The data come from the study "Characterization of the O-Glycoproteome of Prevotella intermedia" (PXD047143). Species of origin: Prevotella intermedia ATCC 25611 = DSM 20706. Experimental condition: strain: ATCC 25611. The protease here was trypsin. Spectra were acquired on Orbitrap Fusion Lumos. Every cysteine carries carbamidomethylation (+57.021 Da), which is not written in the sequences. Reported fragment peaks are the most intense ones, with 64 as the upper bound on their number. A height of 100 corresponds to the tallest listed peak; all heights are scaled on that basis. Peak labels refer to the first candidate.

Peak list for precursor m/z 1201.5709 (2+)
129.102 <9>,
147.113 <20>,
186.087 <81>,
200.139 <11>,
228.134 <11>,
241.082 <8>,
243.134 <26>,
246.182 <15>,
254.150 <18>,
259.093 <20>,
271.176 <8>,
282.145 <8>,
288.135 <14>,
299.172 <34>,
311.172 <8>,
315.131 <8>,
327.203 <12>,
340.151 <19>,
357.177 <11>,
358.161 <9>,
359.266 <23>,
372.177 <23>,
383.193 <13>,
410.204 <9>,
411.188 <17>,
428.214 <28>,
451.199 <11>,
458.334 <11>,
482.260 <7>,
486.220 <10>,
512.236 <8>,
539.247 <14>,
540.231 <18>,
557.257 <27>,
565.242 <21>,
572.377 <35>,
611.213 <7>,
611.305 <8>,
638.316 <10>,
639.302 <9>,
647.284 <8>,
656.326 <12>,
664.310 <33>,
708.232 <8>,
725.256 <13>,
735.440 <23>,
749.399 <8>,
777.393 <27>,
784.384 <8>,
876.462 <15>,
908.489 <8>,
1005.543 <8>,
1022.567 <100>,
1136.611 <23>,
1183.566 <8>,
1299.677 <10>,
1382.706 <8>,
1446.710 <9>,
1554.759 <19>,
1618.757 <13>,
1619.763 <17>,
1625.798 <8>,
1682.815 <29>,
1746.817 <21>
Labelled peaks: y1 147.113, y2 246.182, y3 359.266, y4 458.334, y5 572.377, y6 735.440, y8 1022.567, y9 1136.611, y10 1299.677, y11 1446.710, y13 1618.757, y15 1746.817, b2 186.087, b3 299.172, b4 428.214, b5 557.257, b6 656.326, b8 784.384, y1-H2O 129.102, y7-NH3 908.489, y8-NH3 1005.543, y11-CH4SO 1382.706, y13-CH4SO 1554.759, y14-CH4SO 1625.798, y15-CH4SO 1682.815, b3-NH3 282.145, b4-H2O 410.204, b4-NH3 411.188, b5-H2O 539.247, b5-NH3 540.231, b6-H2O 638.316, b6-NH3 639.302, a3 271.176, int NI-CO 200.139, int NI 228.134, int EE-H2O 241.082, int IE 243.134, int EE 259.093, int PW(kyn) 288.135, int NVL 327.203, int EEV-H2O 340.151, int NIE 357.177, int EEV 358.161, int IEE 372.177, int PW(kyn)Y 451.199, int NIEE 486.220, int YNPW(kyn) 565.242, int PW(kyn)YNV 664.310, int PW(kyn)YNVL 777.393, y13+i 1619.763
Likeliest peptide: ANIEEVGAGDM(ox)YNPW(kyn)YNVLVK
Estimated confidence: 0.90
Close rivals: none
Mods: oxidation on M11 and oxidation to kynurenine on W15
Chemical formula: C107H160N26O35S
Calculated mass: 2401.1260 Da
Matched intensity: 88%
Measured neutral mass: 2401.127 Da
Order taken from the database: A1-N2, G7-A8, G9-D10, P14-W15